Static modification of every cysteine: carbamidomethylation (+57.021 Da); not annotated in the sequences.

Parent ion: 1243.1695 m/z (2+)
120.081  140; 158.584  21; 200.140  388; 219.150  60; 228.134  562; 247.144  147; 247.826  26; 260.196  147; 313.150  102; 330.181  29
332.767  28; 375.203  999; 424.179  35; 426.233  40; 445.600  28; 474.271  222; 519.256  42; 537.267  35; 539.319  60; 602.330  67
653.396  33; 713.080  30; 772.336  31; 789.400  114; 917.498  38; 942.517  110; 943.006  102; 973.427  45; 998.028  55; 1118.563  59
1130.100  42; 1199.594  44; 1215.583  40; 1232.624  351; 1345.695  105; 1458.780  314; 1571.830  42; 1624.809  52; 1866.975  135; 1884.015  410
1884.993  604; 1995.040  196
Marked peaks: immonium F (120.08) | a2 (200.14) | internal FV-CO (219.15) | b2 (228.13) | internal FV (247.14) | y2 (260.20) | internal PNT (313.15) | b3 (375.20) | internal PNTI (426.23) | b4 (474.27) | internal PNTIL (539.32) | b5 (602.33) | y7 (789.40) | y8 (917.50) | y10 (1118.56) | y11-NH3 (1215.58) | y12 (1345.70) | y13 (1458.78) | y17-NH3 (1866.98) | y17 (1884.02)
Putative IDs:
1) NIFVQPNTILINSNKGEEVDLK 99%
Chemical formula: C110H181N29O36 | Monoisotopic mass: 2484.3224 Da | Share of listed intensity explained: 68% | Cleavages seen: 10 of 21 | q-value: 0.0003 | Observed mass: 2484.324 Da | Residues the ladder does not order: N1-I2, P6-I9, I11-N12, S13-N14, G16-D20, L21-K22

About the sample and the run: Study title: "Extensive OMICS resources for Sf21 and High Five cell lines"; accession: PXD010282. Species in the dataset: Spodoptera frugiperda and Trichoplusia ni. The sample: strain: High Five; material: cells; extract: tryptic peptides, high pH reversed-phase prefractionated; method: MaxQuant Andromeda peak list, HCD FTMS. Digestion protease: trypsin. Processing: isotope clusters collapsed and converted to charge 1; other peaks left as measured.